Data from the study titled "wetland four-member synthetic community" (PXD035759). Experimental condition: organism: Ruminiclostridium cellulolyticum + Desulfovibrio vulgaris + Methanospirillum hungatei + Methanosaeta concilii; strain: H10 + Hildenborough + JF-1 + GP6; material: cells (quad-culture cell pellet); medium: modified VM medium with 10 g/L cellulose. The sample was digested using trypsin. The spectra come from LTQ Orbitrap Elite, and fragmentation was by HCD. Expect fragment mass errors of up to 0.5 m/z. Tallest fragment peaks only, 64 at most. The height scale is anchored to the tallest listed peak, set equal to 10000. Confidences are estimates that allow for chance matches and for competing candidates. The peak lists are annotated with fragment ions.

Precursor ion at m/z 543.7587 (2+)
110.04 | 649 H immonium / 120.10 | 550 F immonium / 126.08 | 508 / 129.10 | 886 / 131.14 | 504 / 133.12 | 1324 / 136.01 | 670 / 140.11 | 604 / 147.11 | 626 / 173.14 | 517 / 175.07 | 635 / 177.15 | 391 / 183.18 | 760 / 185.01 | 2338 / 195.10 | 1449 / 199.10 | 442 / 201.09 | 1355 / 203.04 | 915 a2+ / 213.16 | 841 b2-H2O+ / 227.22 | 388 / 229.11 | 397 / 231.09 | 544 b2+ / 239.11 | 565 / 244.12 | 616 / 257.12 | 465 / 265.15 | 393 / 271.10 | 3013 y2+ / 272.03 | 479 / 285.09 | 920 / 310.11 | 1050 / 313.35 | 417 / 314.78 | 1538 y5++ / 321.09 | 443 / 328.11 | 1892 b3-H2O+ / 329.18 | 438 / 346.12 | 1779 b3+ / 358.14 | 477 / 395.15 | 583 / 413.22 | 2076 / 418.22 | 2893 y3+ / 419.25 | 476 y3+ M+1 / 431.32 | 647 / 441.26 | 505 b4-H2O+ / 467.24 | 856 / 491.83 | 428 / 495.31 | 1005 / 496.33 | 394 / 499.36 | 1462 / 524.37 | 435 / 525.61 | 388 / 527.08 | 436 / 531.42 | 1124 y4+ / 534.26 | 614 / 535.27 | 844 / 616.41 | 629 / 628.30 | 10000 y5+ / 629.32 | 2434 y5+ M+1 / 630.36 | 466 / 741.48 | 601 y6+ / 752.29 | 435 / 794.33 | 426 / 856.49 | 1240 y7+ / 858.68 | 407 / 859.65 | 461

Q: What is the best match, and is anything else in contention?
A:
- ETDIPIFHD, probability 0.99

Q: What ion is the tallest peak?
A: That peak, m/z 628.30, is y5+: the last 5 residues (PIFHD), charge 1+.

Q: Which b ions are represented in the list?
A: b2 and b3.

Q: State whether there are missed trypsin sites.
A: There are none.